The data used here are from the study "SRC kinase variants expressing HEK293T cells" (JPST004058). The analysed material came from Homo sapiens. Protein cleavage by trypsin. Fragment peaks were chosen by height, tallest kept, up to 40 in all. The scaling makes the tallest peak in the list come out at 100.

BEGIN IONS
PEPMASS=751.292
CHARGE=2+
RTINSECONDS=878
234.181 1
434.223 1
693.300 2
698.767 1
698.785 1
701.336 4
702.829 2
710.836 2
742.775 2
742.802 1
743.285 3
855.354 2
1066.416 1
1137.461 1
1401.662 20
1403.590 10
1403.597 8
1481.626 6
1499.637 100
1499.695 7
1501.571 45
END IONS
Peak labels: {"parent-NH3++": 742.78, "parent": 1501.57}
Rank 1: DKEDS[Phospho]DELEEGR - low
Observed mass: 1500.569 Da